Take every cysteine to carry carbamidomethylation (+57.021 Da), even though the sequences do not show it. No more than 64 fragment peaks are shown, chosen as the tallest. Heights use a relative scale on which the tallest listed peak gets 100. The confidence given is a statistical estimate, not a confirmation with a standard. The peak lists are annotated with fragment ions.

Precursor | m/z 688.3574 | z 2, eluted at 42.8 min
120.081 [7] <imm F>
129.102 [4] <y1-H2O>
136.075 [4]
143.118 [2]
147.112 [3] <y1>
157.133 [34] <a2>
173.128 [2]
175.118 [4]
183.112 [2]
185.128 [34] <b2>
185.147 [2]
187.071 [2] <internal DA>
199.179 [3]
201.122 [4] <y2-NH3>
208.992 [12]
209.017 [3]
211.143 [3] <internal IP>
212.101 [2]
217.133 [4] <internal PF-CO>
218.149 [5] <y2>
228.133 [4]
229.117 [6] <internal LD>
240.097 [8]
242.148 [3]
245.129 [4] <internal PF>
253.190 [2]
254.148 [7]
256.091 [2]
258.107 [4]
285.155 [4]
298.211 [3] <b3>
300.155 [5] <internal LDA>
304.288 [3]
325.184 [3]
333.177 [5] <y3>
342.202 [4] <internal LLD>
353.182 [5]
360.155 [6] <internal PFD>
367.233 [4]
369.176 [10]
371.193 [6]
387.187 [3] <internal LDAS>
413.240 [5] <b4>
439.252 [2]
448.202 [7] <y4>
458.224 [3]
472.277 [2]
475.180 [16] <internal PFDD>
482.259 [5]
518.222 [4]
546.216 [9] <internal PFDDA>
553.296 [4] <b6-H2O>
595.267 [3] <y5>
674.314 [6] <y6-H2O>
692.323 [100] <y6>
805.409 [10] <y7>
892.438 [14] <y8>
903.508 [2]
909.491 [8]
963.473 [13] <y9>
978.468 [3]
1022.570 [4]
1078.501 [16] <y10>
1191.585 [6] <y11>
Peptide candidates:
  ALLDASIPFDDAK [99%]
Mods: none
Formula: C62H98N14O21
Theoretical neutral mass: 1374.7031 Da
Share of listed intensity explained: 72%
Backbone bonds with an ion: 11 of 12
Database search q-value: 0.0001
Protein match: Putative exportin 1 (TGGT1_249530, S7V0R9)
Residues: 8-20
Order not fixed by the main ion series: A1-L2

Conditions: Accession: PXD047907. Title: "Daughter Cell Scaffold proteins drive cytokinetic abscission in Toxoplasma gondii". Source species: Toxoplasma gondii GT1. The study characterises Daughter Cell Scaffold proteins (DCS1, DCS2, PP2A-B2/DCS3) needed for cytokinetic abscission in Toxoplasma gondii tachyzoites. HA-tagged auxin-degradable strains and the parental Tir1 strain were used in anti-HA co-immunoprecipitations, with input and bound fractions analysed by mass spectrometry to find interacting partners. Sample conditions: material: tachyzoites. The digest was prepared with trypsin. Instrument | Q Exactive.